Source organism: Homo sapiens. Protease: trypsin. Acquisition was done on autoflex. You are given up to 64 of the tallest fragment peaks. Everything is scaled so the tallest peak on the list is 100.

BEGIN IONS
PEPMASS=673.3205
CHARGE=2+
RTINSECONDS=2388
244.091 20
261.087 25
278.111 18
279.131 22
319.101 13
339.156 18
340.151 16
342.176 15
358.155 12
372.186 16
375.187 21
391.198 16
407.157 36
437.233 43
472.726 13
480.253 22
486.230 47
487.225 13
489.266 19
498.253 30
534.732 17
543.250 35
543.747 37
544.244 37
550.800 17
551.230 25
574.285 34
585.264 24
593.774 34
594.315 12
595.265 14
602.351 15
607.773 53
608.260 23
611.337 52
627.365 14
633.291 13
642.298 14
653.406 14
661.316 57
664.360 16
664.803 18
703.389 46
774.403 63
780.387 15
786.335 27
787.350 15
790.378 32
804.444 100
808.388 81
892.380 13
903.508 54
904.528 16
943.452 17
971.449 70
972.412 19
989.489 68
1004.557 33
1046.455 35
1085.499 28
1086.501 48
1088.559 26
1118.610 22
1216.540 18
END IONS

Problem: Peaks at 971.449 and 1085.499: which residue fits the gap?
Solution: The two peaks differ by 114.050; this matches asparagine (N), residue mass 114.043.

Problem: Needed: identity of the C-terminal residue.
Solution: L/I = leucine or isoleucine.

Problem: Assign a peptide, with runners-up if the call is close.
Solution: IWHHSFYNEL (confidence 99%)

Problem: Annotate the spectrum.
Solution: y3 375.187 | y8 1046.455 | b3 437.233 | b4 574.285 | b5 661.316 | b6 808.388 | b7 971.449 | b7^2 486.230 | b8 1085.499 | b8^2 543.250 | b9^2 607.773 | y3-NH3 358.155 | y7-NH3 892.380 | y9-NH3^2 608.260 | b6-H2O 790.378 | b8-NH3^2 534.732 | a7 943.452 | p-NH3^2 664.803 | int. YNE 407.157 | b8^2 M+1 543.747 | b8^2 M+2 544.244

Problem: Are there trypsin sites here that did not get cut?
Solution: No missed cleavages.

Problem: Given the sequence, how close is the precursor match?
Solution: The error is +1.0 ppm relative to the theoretical m/z of 673.3198.